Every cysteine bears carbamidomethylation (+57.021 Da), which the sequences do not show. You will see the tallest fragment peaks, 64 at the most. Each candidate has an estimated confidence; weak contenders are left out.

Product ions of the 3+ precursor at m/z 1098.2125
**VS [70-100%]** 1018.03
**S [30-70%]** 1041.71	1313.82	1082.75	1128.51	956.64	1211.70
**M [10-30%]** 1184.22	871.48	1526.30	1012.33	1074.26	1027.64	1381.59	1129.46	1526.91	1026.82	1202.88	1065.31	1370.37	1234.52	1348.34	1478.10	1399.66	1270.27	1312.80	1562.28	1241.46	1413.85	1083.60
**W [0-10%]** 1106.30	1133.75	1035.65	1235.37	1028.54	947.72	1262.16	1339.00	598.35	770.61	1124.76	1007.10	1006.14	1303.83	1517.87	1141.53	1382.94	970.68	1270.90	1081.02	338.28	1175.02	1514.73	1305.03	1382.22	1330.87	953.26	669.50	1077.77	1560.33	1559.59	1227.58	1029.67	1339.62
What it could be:
1) AVAPTNLSATRPTTPANDDGTITGVTTAMEYR: firm
Modifications: none; Theoretical neutral mass: 3291.6041 Da; Mass error: +3.5 ppm; Matched intensity: 71%; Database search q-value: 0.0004; From protein: Endo-1,4-beta-xylanase A (xynA1_11, A0A136WAY2); Taxon: Anaerotignum neopropionicum; Neutral mass: 3291.616 Da
Peaks accounted for:
* 338.28 = y2
* 598.35 = y4
* 669.50 = y5
* 770.61 = y6
* 871.48 = y7
* 970.68 = y8
* 1027.64 = y9
* 1128.51 = y10
* 1241.46 = y11
* 1399.66 = y13
* 1514.73 = y14
* 956.64 = y18^2+
* 1007.10 = y19^2+
* 1106.30 = y21^2+
* 1184.22 = y22^2+
* 1234.52 = y23^2+
* 1270.27 = y24^2+
* 1313.82 = y25^2+
* 1370.37 = y26^2+
* 1526.30 = y29^2+
* 1041.71 = y30^3+
* 1082.75 = b11
* 1026.82 = b21^2+
* 1133.75 = b23^2+
* 1211.70 = b25^2+
* 1262.16 = b26^2+
* 1312.80 = b27^2+
* 1348.34 = b28^2+
* 1413.85 = b29^2+
* 1175.02 = y22-H2O^2+
* 1074.26 = b22-H2O^2+
* 1124.76 = b23-H2O^2+
* 1202.88 = b25-H2O^2+
* 1303.83 = b27-H2O^2+
* 947.72 = b19^2+ or y18-H2O^2+
* 1381.59 = b14 or y13-H2O
* 1478.10 = y28^2+ or b30^2+
* 1028.54 = y9 13C
* 1083.60 = b11 13C
* 1129.46 = y10 13C

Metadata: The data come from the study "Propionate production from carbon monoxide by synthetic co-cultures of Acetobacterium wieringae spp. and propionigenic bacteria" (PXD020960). Species listed for the study: Acetobacterium wieringae and Anaerotignum neopropionicum DSM 3847. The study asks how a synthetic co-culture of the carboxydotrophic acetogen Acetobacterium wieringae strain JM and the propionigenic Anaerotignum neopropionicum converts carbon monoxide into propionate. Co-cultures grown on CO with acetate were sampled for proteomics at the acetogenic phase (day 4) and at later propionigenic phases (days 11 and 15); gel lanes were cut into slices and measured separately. Recorded for this sample: strain: Acetobacterium wieringae strain JM + Anaerotignum neopropionicum DSM 3847; material: cell pellet; treatment: carbon monoxide with 20 mM acetate; medium: basal medium with 1 mM formate, 0.1 g/L yeast extract, 20 mM acetate, CO/N2/CO2 (50:30:20) headspace; time: day 15; extract: SDS lysate, in-gel trypsin digest; fraction: gel slice 1. Proteins were subjected to digestion with trypsin. Mass spectrometer: LTQ Orbitrap. Fragmentation method: CID. Fragment m/z values are accurate only to about 0.5.